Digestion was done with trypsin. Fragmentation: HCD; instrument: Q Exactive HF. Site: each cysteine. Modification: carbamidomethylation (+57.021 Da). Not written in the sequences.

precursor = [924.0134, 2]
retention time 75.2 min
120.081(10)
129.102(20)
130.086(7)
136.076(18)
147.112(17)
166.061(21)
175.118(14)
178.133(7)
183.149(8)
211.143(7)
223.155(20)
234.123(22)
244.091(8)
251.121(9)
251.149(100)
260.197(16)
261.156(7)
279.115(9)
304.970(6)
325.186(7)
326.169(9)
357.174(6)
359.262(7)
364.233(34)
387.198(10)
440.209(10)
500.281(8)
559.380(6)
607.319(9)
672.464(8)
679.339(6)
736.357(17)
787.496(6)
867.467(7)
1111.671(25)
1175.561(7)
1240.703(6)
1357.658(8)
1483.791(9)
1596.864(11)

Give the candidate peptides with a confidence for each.
LHLNEEPVQDLSIVLK (0.99)

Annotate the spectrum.
y1-H2O	129.102
y1-NH3	130.086
y1	147.112
a2	223.155
internal-NE	244.091
b2	251.149
y2	260.197
internal-PVQ	325.186
internal-EPV	326.169
internal-LNE	357.174
y3	359.262
b3	364.233
internal-PVQD	440.209
y5	559.380
b5	607.319
y6	672.464
b12-H2O^2	679.339
b6	736.357
y7	787.496
y15^2	867.467
y10	1111.671
b10	1175.561
y11	1240.703
b12-H2O	1357.658
y13	1483.791
y14	1596.864

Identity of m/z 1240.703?
Identity of m/z 1240.703: y11 - the last 11 residues (EPVQDLSIVLK), charge 1+.

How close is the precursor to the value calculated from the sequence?
The error is -4.2 ppm relative to the theoretical m/z of 924.0173.

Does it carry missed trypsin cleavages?
Count: 0.

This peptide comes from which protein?
Pseudouridylate synthase RPUSD2 (Rpusd2, Q149F1), residues 200 to 215.